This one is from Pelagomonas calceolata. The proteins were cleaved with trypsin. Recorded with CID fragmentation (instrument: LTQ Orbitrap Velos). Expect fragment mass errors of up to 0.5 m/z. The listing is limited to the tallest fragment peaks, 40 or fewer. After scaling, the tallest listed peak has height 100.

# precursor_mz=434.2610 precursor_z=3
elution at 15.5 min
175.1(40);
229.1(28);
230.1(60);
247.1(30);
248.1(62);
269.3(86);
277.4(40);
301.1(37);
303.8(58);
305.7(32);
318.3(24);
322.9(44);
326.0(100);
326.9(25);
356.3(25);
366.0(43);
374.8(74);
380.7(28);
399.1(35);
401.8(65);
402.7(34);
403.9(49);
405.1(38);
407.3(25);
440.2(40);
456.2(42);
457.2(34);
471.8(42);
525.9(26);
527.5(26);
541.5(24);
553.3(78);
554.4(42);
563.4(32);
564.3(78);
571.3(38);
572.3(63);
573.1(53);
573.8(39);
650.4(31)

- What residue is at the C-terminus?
  Arginine (R).

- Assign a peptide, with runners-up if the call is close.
  [TMT6plex]-ARPPPPPPSR
Assignment confidence: 0.99
Other candidates: -

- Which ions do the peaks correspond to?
    553.3 y5
  456.2 y4
  471.8 b7^2+
  175.1 y1
  277.4 y5^2+
  301.1 b1
  650.4 y6
  229.1 b2^2+ or y4^2+

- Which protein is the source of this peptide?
  Cyclase (PCAL00307_LOCUS13712, A0A7S3ZYS9), residues 101 to 110.

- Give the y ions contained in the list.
  y1, y4, y5 and y6.

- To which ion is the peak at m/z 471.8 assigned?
  m/z 471.8, ion b7^2+, the first 7 residues (ARPPPPP), charge 2+.

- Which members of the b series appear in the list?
  b1 and b7.